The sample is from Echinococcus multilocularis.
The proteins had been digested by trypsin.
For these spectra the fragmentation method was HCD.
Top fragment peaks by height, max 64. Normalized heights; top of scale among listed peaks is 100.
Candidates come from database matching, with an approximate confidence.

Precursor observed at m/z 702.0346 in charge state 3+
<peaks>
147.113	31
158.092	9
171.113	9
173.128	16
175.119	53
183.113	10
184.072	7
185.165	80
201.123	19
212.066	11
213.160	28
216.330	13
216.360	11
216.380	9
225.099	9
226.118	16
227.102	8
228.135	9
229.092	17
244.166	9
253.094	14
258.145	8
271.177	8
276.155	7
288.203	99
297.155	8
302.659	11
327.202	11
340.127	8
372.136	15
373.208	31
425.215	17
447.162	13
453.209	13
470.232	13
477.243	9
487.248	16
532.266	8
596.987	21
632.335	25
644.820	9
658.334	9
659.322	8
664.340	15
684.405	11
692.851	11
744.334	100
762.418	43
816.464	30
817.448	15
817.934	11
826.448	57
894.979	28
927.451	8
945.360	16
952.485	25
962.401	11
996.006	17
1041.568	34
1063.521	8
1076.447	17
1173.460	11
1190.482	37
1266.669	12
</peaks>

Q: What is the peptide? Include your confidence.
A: ISDHQTRPQPQAISQELR
P(correct): 0.99
Next best: -

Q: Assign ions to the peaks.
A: {"158.09": "y1-NH3", "173.13": "a2", "175.12": "y1", "183.11": "b2-H2O", "201.12": "b2", "225.10": "internal-DH-CO", "226.12": "internal-PQ", "253.09": "internal-DH", "271.18": "y2-NH3", "288.20": "y2", "297.16": "internal-PQA", "340.13": "internal-SDH", "373.21": "y6^2+", "425.22": "a4", "453.21": "b4", "532.27": "b9^2+", "596.99": "y15^3+", "632.34": "y5", "644.82": "b11^2+", "664.34": "y17^3+", "762.42": "y13^2+", "816.46": "y7", "817.45": "y14-H2O^2+", "817.93": "y14-NH3^2+", "826.45": "y14^2+", "894.98": "y15^2+", "952.49": "y16^2+", "996.01": "y17^2+", "1041.57": "y9", "1063.52": "b9", "1266.67": "y11"}